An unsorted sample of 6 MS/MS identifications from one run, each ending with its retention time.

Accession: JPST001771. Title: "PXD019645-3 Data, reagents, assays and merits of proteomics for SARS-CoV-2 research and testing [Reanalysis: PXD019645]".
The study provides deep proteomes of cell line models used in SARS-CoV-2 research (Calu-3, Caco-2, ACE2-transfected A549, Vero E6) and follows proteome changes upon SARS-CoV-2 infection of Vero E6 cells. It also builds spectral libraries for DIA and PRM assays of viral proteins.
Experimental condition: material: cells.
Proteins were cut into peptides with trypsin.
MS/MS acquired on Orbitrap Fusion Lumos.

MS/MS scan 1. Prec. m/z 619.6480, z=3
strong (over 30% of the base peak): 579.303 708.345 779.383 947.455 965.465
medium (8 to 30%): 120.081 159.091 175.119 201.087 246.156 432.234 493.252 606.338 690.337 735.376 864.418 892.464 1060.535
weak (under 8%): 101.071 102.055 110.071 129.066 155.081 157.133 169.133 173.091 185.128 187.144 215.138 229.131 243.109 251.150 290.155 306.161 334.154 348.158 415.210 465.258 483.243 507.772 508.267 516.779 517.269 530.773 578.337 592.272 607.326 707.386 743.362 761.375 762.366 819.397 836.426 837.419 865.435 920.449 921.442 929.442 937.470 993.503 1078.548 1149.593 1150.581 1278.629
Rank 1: GANLHLEETLAEFWAR
Confidence in the match: 0.99
Marked peaks:
m/z 175.119: y1
m/z 246.156: y2
m/z 432.234: y3
m/z 579.303: y4
m/z 290.155: y4++
m/z 708.345: y5
m/z 779.383: y6
m/z 892.464: y7
m/z 993.503: y8
m/z 129.066: b2
m/z 243.109: b3
m/z 493.252: b5
m/z 606.338: b6
m/z 735.376: b7
m/z 864.418: b8
m/z 965.465: b9
m/z 483.243: b9++
m/z 1078.548: b10
m/z 1149.593: b11
m/z 1278.629: b12
m/z 229.131: y2-NH3
m/z 415.210: y3-NH3
m/z 690.337: y5-H2O
m/z 761.375: y6-H2O
m/z 947.455: b9-H2O
m/z 1060.535: b10-H2O
m/z 530.773: b10-H2O++
m/z 101.071: a2
m/z 465.258: a5
m/z 578.337: a6
m/z 707.386: a7
m/z 836.426: a8
m/z 937.470: a9
m/z 157.133: LA-CO internal
m/z 173.091: AE-CO internal
m/z 185.128: LA internal
m/z 187.144: TL-CO internal
m/z 201.087: AE internal
m/z 215.138: TL internal
m/z 251.150: LH internal
m/z 306.161: FW-CO internal
m/z 334.154: FW internal
m/z 348.158: AEF internal
m/z 102.055: imm E
m/z 110.071: imm H
m/z 120.081: imm F
m/z 159.091: imm W
Recorded at 14.3 min

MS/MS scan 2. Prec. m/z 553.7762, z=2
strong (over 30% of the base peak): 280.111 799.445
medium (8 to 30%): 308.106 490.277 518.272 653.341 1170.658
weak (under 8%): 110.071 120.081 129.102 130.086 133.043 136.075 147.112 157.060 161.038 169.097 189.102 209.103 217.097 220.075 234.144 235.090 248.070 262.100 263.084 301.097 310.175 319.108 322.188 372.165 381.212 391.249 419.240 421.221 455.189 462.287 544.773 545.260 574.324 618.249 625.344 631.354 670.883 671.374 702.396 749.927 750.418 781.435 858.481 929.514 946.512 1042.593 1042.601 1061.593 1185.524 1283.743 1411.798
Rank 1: C[Carbamidomethyl]FPAIHAYK
Confidence in the match: 0.99
Marked peaks:
m/z 147.112: y1
m/z 310.175: y2
m/z 381.212: y3
m/z 518.272: y4
m/z 631.354: y5
m/z 702.396: y6
m/z 799.445: y7
m/z 946.512: y8
m/z 308.106: b2
m/z 129.102: y1-H2O
m/z 130.086: y1-NH3
m/z 133.043: a1
m/z 280.111: a2
m/z 544.773: prec-H2O++
m/z 545.260: prec-NH3++
m/z 169.097: PA internal
m/z 209.103: HA internal
m/z 322.188: AIH internal
m/z 372.165: HAY internal
m/z 419.240: PAIH internal
m/z 490.277: PAIHA internal
m/z 653.341: PAIHAY internal
m/z 110.071: imm H
m/z 120.081: imm F
m/z 136.075: imm Y
Recorded at 6.7 min

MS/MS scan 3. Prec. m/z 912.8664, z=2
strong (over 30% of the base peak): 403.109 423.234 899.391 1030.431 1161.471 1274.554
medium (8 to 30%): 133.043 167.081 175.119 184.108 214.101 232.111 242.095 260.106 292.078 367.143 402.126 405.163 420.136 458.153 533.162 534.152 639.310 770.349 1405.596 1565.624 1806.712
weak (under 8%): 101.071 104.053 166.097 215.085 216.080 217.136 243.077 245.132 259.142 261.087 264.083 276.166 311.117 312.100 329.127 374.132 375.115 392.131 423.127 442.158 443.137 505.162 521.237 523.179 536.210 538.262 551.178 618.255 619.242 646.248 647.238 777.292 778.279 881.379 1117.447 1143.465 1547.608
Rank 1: QMC[Carbamidomethyl]MIMMEMTDFTR
Confidence in the match: 0.99
Marked peaks:
m/z 175.119: y1
m/z 276.166: y2
m/z 423.234: y3
m/z 538.262: y4
m/z 639.310: y5
m/z 770.349: y6
m/z 899.391: y7
m/z 1030.431: y8
m/z 1161.471: y9
m/z 1274.554: y10
m/z 1405.596: y11
m/z 1565.624: y12
m/z 260.106: b2
m/z 420.136: b3
m/z 551.178: b4
m/z 259.142: y2-NH3
m/z 521.237: y4-NH3
m/z 881.379: y7-H2O
m/z 1143.465: y9-H2O
m/z 1547.608: y12-H2O
m/z 242.095: b2-H2O
m/z 243.077: b2-NH3
m/z 402.126: b3-H2O
m/z 403.109: b3-NH3
m/z 533.162: b4-H2O
m/z 534.152: b4-NH3
m/z 646.248: b5-H2O
m/z 647.238: b5-NH3
m/z 777.292: b6-H2O
m/z 778.279: b6-NH3
m/z 101.071: a1
m/z 232.111: a2
m/z 523.179: a4
m/z 217.136: MI-CO internal
m/z 245.132: MI internal
m/z 261.087: ME internal
m/z 264.083: MC[Carbamidomethyl]-CO internal
m/z 292.078: MC[Carbamidomethyl] internal
m/z 392.131: MME internal
m/z 405.163: C[Carbamidomethyl]MI internal
m/z 104.053: imm M
m/z 133.043: imm C(cam)
Recorded at 15.4 min

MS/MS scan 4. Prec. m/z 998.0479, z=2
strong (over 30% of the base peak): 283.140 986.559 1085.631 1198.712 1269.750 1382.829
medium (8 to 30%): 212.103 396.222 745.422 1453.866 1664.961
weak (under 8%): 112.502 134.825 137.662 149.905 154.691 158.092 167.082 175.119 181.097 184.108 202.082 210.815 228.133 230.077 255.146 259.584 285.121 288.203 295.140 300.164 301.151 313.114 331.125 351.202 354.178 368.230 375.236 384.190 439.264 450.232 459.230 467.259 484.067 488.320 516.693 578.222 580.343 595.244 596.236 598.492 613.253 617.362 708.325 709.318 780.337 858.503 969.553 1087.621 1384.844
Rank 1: DNTPNAIAIVQLQELSLR
Confidence in the match: 0.99
Marked peaks:
m/z 175.119: y1
m/z 288.203: y2
m/z 375.236: y3
m/z 488.320: y4
m/z 617.362: y5
m/z 745.422: y6
m/z 858.503: y7
m/z 986.559: y8
m/z 1085.631: y9
m/z 1198.712: y10
m/z 1269.750: y11
m/z 1382.829: y12
m/z 1453.866: y13
m/z 1664.961: y15
m/z 230.077: b2
m/z 331.125: b3
m/z 613.253: b6
m/z 158.092: y1-NH3
m/z 313.114: b3-H2O
m/z 595.244: b6-H2O
m/z 596.236: b6-NH3
m/z 708.325: b7-H2O
m/z 709.318: b7-NH3
m/z 202.082: a2
m/z 184.108: PN-CO internal
m/z 212.103: PN internal
m/z 228.133: VQ internal
m/z 283.140: PNA internal
m/z 384.190: TPNA internal
m/z 396.222: PNAI internal
m/z 467.259: PNAIA internal
m/z 580.343: PNAIAI internal
Recorded at 16.4 min

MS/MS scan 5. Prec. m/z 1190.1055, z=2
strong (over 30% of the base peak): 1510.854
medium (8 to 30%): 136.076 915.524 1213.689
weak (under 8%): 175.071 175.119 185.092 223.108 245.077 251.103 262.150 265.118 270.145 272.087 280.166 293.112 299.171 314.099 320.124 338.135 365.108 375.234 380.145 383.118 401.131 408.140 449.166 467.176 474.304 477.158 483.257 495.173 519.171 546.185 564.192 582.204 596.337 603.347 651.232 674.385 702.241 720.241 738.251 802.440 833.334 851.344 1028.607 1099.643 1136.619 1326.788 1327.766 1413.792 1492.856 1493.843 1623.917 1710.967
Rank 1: SSYEDSSLPSINALLQAEVLSR
Confidence in the match: 0.99
Marked peaks:
m/z 175.119: y1
m/z 262.150: y2
m/z 375.234: y3
m/z 474.304: y4
m/z 603.347: y5
m/z 674.385: y6
m/z 802.440: y7
m/z 915.524: y8
m/z 1028.607: y9
m/z 1099.643: y10
m/z 1213.689: y11
m/z 1413.792: y13
m/z 1510.854: y14
m/z 1710.967: y16
m/z 175.071: b2
m/z 338.135: b3
m/z 467.176: b4
m/z 582.204: b5
m/z 1492.856: y14-H2O
m/z 1493.843: y14-NH3
m/z 320.124: b3-H2O
m/z 449.166: b4-H2O
m/z 564.192: b5-H2O
m/z 651.232: b6-H2O
m/z 738.251: b7-H2O
m/z 851.344: b8-H2O
m/z 185.092: PS internal
m/z 223.108: SY-CO internal
m/z 245.077: ED internal
m/z 251.103: SY internal
m/z 265.118: YE-CO internal
m/z 293.112: YE internal
m/z 299.171: INA internal
m/z 380.145: SYE internal
m/z 408.140: YED internal
m/z 483.257: PSINA internal
m/z 495.173: SYED internal
m/z 596.337: PSINAL internal
m/z 136.076: imm Y
Recorded at 16.6 min

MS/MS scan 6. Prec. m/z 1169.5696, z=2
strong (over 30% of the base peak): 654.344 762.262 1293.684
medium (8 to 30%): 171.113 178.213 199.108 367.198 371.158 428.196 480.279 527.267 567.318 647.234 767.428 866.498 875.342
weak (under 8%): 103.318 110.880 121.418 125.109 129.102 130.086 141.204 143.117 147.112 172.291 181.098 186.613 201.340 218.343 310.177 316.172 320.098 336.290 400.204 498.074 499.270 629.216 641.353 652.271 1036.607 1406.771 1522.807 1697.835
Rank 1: AVPTGDM[Oxidation]EDLPC[Carbamidomethyl]GLVLSSIGYK
Confidence in the match: 0.99
Marked peaks:
m/z 147.112: y1
m/z 310.177: y2
m/z 367.198: y3
m/z 480.279: y4
m/z 567.318: y5
m/z 654.344: y6
m/z 767.428: y7
m/z 866.498: y8
m/z 1036.607: y10
m/z 1293.684: y12
m/z 1406.771: y13
m/z 171.113: b2
m/z 129.102: y1-H2O
m/z 130.086: y1-NH3
m/z 143.117: a2
m/z 181.098: PT-H2O internal
m/z 199.108: PT internal
m/z 371.158: PTGD internal
m/z 428.196: LPC[Carbamidomethyl]G internal
m/z 527.267: PC[Carbamidomethyl]GLV internal
m/z 647.234: PTGDM[Oxidation]E internal
Recorded at 14.8 min